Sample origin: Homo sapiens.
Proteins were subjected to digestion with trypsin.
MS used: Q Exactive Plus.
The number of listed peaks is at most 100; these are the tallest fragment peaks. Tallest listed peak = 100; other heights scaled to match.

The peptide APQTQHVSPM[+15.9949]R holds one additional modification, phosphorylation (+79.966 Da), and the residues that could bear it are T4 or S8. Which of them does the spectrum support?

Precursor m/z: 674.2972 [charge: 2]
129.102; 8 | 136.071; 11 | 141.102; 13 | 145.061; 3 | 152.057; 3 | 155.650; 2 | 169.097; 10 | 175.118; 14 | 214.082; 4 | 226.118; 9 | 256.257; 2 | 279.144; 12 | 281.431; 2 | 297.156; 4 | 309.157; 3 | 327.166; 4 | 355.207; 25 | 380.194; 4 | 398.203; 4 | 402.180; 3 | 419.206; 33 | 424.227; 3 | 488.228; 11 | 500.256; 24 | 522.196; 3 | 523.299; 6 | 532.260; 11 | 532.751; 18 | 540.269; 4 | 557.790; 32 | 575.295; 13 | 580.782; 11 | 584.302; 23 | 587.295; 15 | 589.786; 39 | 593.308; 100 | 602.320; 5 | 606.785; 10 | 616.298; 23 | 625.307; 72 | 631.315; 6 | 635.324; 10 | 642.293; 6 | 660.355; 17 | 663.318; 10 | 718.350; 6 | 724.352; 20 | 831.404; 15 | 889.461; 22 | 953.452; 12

Agreement with b4 at 398.203 and b6 at 663.318 is found for S8 but not for T4. The modification sits at S8, so the peptide is APQTQHVS[+79.9663]PM[+15.9949]R.

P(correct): 99%
Assigned peaks: 175.118 [y1], 419.206 [y3], 169.097 [b2], 297.156 [b3], 398.203 [b4], 663.318 [b6], 355.207 [y3-CH4SO], 402.180 [y3-NH3], 488.228 [y4-H3PO4], 587.295 [y5-H3PO4], 724.352 [y6-H3PO4], 953.452 [y8-H3PO4], 589.786 [y10-H3PO4(2+)], 279.144 [b3-H2O], 380.194 [b4-H2O], 831.404 [b8-H3PO4], 141.102 [a2], 635.324 [a6], 625.307 [precursor-H3PO4(2+)], 642.293 [precursor-CH4SO(2+)], 226.118 [int. PQ], 309.157 [int. PQT-H2O], 327.166 [int. PQT]